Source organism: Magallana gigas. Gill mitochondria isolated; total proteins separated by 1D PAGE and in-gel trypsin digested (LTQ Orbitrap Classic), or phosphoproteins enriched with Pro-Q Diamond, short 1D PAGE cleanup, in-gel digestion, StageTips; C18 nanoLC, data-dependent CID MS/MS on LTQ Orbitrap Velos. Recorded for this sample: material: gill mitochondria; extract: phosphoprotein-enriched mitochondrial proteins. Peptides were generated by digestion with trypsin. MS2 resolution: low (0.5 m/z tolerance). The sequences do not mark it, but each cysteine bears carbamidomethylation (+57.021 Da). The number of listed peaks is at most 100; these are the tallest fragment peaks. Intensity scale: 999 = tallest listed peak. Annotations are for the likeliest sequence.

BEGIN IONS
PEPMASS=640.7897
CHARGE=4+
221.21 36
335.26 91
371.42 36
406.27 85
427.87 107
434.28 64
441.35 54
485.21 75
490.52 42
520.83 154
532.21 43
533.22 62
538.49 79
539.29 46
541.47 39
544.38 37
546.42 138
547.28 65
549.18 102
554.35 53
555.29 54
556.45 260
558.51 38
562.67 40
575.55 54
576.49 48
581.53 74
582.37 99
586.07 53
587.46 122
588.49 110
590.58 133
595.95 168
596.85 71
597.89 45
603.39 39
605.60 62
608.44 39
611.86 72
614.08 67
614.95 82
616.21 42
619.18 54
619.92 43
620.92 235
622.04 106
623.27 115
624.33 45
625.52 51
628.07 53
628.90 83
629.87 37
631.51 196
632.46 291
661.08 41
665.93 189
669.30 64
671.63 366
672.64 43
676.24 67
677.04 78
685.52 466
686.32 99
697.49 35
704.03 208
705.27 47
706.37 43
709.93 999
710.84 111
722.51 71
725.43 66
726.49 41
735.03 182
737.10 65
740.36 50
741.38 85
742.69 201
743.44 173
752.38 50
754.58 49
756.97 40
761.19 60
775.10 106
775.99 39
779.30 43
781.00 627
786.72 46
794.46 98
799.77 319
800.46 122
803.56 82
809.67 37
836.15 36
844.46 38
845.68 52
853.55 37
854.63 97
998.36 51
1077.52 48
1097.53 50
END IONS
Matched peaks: y3 at 441.35 | y4 at 554.35 | y5 at 669.30 | y6 at 740.36 | y7^2+ at 427.87 | y9^2+ at 520.83 | y10^2+ at 556.45 | y11^2+ at 620.92 | y12^2+ at 685.52 | y13^2+ at 735.03 | y18^3+ at 671.63 | y19^3+ at 709.93 | y21^3+ at 781.00 | y22^3+ at 799.77 | b4 at 434.28 | b5 at 549.18 | b11-H2O^2+ at 587.46 | a4 at 406.27 | b3 or y5^2+ at 335.26
Proposed sequence: YGNVDATDKQVEEAADNADIHER (prob. 0.90)
Modified residues: none
Elemental formula: C105H162N32O43
Theoretical neutral mass: 2559.1474 Da
Cleavages seen: 14 of 22
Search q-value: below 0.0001
Stretches of unproven order: N3-V4, A6-Q10, A15-D16, H21-R23